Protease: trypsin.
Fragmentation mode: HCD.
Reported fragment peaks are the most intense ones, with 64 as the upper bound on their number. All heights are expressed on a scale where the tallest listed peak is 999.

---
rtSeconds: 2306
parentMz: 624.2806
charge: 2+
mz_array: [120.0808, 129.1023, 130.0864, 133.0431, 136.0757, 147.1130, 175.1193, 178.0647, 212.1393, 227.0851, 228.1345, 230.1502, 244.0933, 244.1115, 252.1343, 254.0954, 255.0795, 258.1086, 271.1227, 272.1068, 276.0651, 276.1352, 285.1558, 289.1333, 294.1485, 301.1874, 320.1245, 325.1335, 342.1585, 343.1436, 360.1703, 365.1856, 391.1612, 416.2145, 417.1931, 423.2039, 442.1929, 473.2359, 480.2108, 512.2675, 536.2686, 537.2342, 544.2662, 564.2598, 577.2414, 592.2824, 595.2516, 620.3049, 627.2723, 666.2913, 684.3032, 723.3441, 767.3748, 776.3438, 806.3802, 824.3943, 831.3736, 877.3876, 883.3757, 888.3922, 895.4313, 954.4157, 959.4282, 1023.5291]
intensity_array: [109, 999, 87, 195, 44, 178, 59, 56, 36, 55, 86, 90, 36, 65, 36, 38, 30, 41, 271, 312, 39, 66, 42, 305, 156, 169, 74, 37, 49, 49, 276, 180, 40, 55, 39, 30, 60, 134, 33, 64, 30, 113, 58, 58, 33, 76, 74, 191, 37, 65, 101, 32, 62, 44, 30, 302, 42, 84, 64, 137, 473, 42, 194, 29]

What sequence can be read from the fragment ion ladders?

The precursor sits at m/z 624.2806 with charge 2+, so the neutral mass is 1246.547 Da.

y series read C-terminus first; origin at water plus a proton (19.018):
y1 147.1130: +128.0952 = K
y2 294.1485: +147.0355 = M(+15.99)
y3 365.1856: +71.0371 = A
y4 480.2108: +115.0252 = D
y5 537.2342: +57.0234 = G
y6 684.3032: +147.0690 = F
y7 831.3736: +147.0704 = F
y8 888.3922: +57.0186 = G
y9 959.4282: +71.0360 = A
End of the y ladder to MH+: 288.13 = maybe C(+57.02) + K; order not shown

Series: b; read from: N-terminus; start: a proton (1.007):
b2 289.1333: +288.1260 = maybe C(+57.02) + K; order not shown
b3 360.1703: +71.0370 = A
b4 417.1931: +57.0228 = G
b5 564.2598: +147.0667 = F
b(n) 883.3757: +319.1159 = a gap, not read here
b(n) 954.4157: +71.0400 = A
From the last b ion to the whole peptide (MH+ - H2O): 275.13 = maybe F + Q, or K + M(+15.99); order not shown

That gives [288.1260 Da]AGFFGDAM[Oxidation]K; these steps do not settle the rest.

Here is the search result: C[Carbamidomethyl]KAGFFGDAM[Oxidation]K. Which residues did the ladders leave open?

Gap 288.1260 -> C[Carbamidomethyl]K (288.126)
The whole peptide comes to 1246.547 Da, against 1246.547 measured.

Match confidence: 0.99
Peak annotations:
m/z 147.1130: y1
m/z 294.1485: y2
m/z 365.1856: y3
m/z 480.2108: y4
m/z 537.2342: y5
m/z 684.3032: y6
m/z 831.3736: y7
m/z 888.3922: y8
m/z 959.4282: y9
m/z 544.2662: y10++
m/z 289.1333: b2
m/z 360.1703: b3
m/z 417.1931: b4
m/z 564.2598: b5
m/z 883.3757: b8
m/z 442.1929: b8++
m/z 954.4157: b9
m/z 129.1023: y1-H2O
m/z 130.0864: y1-NH3
m/z 230.1502: y2-CH4SO
m/z 301.1874: y3-CH4SO
m/z 416.2145: y4-CH4SO
m/z 473.2359: y5-CH4SO
m/z 620.3049: y6-CH4SO
m/z 666.2913: y6-H2O
m/z 767.3748: y7-CH4SO
m/z 824.3943: y8-CH4SO
m/z 895.4313: y9-CH4SO
m/z 1023.5291: y10-CH4SO
m/z 512.2675: y10-CH4SO++
m/z 271.1227: b2-H2O
m/z 272.1068: b2-NH3
m/z 342.1585: b3-H2O
m/z 343.1436: b3-NH3
m/z 133.0431: a1
m/z 536.2686: a5
m/z 592.2824: parent-CH4SO++
m/z 244.0933: internal GDA
m/z 276.1352: internal AGF
m/z 320.1245: internal FGD
m/z 391.1612: internal FGDA
m/z 423.2039: internal AGFF
m/z 120.0808: imm. F